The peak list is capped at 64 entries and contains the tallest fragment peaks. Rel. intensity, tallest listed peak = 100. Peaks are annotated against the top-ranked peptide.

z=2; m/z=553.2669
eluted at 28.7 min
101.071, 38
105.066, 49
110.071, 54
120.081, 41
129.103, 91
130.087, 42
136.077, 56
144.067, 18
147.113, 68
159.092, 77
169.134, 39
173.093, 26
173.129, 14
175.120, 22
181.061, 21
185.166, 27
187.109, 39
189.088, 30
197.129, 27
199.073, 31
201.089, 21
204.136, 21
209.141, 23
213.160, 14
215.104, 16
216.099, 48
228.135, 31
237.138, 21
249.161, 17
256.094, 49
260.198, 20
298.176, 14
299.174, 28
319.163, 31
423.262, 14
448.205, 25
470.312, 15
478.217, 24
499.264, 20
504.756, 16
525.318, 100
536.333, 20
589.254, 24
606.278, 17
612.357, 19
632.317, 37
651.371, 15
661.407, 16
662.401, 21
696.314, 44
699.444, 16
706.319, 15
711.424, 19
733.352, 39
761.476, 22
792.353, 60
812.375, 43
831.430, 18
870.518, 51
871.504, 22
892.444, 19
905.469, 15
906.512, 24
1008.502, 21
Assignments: y_1-18 (129.103), y_1-17 (130.087), y_1 (147.113), Imm-W (159.092), y_2-17 (187.109), a_2 (189.088), b_2-18 (199.073), y_2 (204.136), b_3-18 (256.094), y_3 (319.163), y_4 (448.205), y_6 (733.352)
Proposed sequence: DTGVWVEN[+0.9840]GK (good, 90%)
Modifications: deamidation on N8; Calculated monoisotopic mass: 1104.5088 Da; Precursor mass error: +9.5 ppm; Share of listed intensity explained: 27%; Bonds covered: 5 of 9; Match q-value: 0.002; From protein: Octanoyltransferase, mitochondrial (LIP2, Q06005); Species: Saccharomyces cerevisiae; Observed mass: 1104.519 Da; Residues the ladder does not order: D1-V4, W5-V6

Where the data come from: The origin of the sample is Saccharomyces cerevisiae. Percoll-gradient purified mitochondria from YPGlyA-grown cells, guanidine lysis, acetone precipitation, tryptic digestion; Evosep One with Orbitrap Exploris 480, DDA positive mode; searches include phosphoadenosine (HKSTY) and phosphorylation variable modifications. Conditions of this sample: material: mitochondria; genotype: fmp40 deletion; method: Orbitrap Exploris 480, DDA positive mode. Peptides were produced with trypsin as the protease. Fragment ions were generated by HCD.